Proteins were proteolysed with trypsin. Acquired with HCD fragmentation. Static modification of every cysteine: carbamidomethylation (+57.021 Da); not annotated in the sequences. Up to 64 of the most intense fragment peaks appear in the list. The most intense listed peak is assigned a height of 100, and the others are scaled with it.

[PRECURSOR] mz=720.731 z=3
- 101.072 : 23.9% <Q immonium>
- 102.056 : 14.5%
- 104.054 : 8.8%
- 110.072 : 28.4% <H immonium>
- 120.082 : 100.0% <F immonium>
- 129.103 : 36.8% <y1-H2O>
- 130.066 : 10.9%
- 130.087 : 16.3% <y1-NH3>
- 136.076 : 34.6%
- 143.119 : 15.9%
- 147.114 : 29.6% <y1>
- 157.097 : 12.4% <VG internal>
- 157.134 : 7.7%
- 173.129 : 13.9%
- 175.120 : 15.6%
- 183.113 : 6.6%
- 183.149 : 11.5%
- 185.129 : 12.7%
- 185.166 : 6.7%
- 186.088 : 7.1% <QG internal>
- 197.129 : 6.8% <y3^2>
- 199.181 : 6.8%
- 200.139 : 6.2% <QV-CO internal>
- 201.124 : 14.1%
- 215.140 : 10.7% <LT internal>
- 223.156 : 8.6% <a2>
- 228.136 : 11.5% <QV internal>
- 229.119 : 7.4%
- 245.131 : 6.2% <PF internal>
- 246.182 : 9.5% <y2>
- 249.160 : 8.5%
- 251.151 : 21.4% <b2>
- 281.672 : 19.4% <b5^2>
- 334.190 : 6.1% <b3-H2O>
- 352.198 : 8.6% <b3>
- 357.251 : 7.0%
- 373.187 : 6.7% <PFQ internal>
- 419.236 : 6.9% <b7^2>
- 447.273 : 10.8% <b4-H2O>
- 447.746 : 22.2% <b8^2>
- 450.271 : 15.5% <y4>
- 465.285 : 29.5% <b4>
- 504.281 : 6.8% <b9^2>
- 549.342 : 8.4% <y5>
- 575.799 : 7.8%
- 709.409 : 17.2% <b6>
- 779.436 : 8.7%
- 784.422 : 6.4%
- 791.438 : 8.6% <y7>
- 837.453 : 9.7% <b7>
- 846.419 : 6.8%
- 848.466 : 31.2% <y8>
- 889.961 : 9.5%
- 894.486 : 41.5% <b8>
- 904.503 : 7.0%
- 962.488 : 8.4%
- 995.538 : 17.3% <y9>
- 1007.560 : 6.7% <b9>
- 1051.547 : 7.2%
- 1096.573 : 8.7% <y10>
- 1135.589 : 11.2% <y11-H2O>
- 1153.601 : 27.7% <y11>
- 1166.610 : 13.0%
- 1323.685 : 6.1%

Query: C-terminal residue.
Lysine, K.

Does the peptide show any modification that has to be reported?
Nope.

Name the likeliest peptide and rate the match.
HLTLPFQGIGTFGNQVGFVK
Match probability: 99%

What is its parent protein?
A-kinase anchor protein 7 isoform gamma (AKAP7, Q9P0M2), residues 163 to 182.

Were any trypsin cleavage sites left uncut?
No, none.

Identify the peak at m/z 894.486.
You are looking at b8 at m/z 894.486, which corresponds to the first 8 residues (HLTLPFQG), charge 1+.